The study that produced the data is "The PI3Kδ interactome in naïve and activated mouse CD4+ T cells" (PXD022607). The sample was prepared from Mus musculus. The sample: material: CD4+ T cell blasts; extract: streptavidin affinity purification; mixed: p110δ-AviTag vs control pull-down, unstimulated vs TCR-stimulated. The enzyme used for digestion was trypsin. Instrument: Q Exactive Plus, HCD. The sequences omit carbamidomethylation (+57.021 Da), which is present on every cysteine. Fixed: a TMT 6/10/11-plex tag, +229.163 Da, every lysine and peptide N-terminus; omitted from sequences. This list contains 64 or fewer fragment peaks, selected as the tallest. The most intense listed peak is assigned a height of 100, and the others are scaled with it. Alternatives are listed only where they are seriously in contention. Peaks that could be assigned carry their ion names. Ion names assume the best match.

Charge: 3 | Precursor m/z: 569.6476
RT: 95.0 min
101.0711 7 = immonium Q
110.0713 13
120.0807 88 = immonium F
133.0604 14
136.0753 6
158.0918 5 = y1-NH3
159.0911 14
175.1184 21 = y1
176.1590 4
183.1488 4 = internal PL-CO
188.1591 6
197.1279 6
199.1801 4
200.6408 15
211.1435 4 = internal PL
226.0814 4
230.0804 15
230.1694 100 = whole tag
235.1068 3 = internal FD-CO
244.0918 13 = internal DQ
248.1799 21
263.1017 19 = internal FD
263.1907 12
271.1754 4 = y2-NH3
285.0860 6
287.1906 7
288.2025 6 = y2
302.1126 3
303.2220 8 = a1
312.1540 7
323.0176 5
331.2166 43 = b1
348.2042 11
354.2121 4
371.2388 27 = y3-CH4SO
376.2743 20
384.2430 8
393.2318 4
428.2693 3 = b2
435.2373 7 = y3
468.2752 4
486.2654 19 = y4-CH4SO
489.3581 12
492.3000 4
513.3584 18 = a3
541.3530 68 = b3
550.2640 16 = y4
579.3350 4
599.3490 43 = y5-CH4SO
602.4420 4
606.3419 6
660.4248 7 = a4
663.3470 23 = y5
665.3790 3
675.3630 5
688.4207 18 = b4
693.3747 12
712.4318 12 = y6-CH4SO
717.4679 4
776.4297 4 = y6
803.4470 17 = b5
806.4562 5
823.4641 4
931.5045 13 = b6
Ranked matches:
- TPLFDQIIDM(+15.99)LR (confidence 99%)
Modified residues: oxidation on M10 | Calculated mass: 1705.9276 Da | Protein: Delta-1-pyrroline-5-carboxylate synthase (Aldh18a1, Q9Z110) | Residues: 627-638